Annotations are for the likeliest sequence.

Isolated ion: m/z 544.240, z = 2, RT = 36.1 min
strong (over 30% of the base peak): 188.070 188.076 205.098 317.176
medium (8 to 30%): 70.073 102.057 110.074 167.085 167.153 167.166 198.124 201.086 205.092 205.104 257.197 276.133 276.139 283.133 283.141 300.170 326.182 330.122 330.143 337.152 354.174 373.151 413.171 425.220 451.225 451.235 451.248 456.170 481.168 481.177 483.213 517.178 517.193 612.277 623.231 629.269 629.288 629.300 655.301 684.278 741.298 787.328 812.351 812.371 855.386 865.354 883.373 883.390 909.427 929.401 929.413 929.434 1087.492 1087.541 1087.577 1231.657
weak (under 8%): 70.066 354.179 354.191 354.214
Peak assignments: 70.066 is immonium P; 205.098 is y1; 276.133 is y2; 330.122 is b3; 612.277 is y6-NH3; 629.300 is y6; 684.278 is b6; 741.298 is b7; 865.354 is b9-H2O; 883.373 is b9
Proposed peptide: EEAEPQGAAW (confident, 99%)
Modifications: none
Molecular formula: C47H66N12O18
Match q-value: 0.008
Taxon: Homo sapiens
Measured neutral mass: 1086.465 Da

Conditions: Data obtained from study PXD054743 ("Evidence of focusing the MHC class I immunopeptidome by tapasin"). The biological source of the sample is Homo sapiens. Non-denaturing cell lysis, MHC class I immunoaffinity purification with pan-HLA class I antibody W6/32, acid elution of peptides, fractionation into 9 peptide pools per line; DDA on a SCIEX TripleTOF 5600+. Conditions of this sample: strain: LCL 721.220; material: B-lymphoblast cell line; genotype: HLA-B*44:02 with tapasin; extract: MHC class I immunoaffinity purified peptides, acid eluted; fraction: 1. The peptides were not produced by a protease digestion step. Spectrometer: TripleTOF 5600.